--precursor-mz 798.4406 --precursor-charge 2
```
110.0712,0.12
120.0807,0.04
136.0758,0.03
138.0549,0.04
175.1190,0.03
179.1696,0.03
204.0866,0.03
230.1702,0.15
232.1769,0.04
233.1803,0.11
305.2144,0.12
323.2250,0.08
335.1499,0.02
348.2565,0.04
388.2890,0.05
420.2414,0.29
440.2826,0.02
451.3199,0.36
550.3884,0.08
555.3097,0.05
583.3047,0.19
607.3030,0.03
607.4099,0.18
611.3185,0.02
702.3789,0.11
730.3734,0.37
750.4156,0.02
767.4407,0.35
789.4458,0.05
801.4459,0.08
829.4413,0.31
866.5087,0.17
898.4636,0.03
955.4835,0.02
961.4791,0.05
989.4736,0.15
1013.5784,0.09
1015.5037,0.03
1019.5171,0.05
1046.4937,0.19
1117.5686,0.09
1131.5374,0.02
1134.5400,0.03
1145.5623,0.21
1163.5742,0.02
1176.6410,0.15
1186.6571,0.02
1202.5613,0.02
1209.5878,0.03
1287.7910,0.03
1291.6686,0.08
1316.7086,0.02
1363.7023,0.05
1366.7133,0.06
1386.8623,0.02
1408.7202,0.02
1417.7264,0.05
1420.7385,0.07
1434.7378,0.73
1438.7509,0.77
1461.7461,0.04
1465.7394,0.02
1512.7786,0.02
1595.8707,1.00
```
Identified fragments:
| m/z | ion |
|---|---|
| 451.3199 | y1 |
| 550.3884 | y2 |
| 607.4099 | y3 |
| 767.4407 | y4 |
| 866.5087 | y5 |
| 1013.5784 | y6 |
| 1176.6410 | y7 |
| 420.2414 | b1 |
| 583.3047 | b2 |
| 730.3734 | b3 |
| 829.4413 | b4 |
| 989.4736 | b5 |
| 1046.4937 | b6 |
| 1145.5623 | b7 |
| 750.4156 | y4-17 |
| 555.3097 | a2 |
| 702.3789 | a3 |
| 801.4459 | a4 |
| 961.4791 | a5 |
| 1117.5686 | a7 |
| 1595.8707 | p |
| 120.0807 | imm. F |
| 136.0758 | imm. Y |
| 305.2144 | tag ion |
Matches: {"[TMTpro]-DYFVC[Carbamidomethyl]GVK[TMTpro]": "99%"}
Chemical formula: C61[13C]14H116N12[15N]4O19S
Error: -0.5 ppm
Matched intensity: 60%
Bond coverage: 7 of 7
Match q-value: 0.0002
Species: Rattus norvegicus
Residues whose order the peaks leave open: none

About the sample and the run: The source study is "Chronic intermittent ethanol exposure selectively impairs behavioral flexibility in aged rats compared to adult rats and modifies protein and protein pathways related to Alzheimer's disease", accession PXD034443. Species of origin: Rattus norvegicus. Recorded for this sample: material: hippocampus; time: aged (70 weeks old at start); tmt mix: ethanol gavage and water gavage rats; fraction: 8. Proteolysis was carried out with trypsin. Instrument for these spectra: Q Exactive HF.